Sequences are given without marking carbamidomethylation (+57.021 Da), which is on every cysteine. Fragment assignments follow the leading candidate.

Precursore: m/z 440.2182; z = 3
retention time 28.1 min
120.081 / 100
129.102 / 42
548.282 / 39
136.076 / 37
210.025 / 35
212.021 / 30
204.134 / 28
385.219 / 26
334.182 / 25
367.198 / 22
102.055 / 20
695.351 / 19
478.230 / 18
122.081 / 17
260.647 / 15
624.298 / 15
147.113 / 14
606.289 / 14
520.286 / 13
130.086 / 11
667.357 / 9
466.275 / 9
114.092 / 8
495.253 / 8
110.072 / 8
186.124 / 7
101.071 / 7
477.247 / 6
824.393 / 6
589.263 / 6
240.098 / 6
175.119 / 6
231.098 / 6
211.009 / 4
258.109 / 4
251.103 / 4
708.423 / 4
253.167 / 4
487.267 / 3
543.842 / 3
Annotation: 147.113 = y1; 204.134 = y2; 367.198 = y3; 495.253 = y4; 624.298 = y5; 385.219 = b3; 548.282 = b4; 695.351 = b5; 824.393 = b6; 129.102 = y1-H2O; 130.086 = y1-NH3; 186.124 = y2-H2O; 477.247 = y4-H2O; 478.230 = y4-NH3; 606.289 = y5-H2O; 253.167 = b2-NH3; 520.286 = a4; 667.357 = a5; 240.098 = internal EQ-H2O; 258.109 = internal EQ; 101.071 = imm Q; 102.055 = imm E; 120.081 = imm F; 136.076 = imm Y
Peptide candidates:
1. LRDYFEQYGK - high
PTMs: none
Formula: C61H87N15O18
Calculated monoisotopic mass: 1317.6354 Da
Mass error: -2.0 ppm
Intensity explained: 72%
Cleavages seen: 7 of 9
Measured neutral mass: 1317.633 Da
Stretches of unproven order: L1-D3

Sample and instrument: The sample was prepared from Homo sapiens. Digestion: trypsin.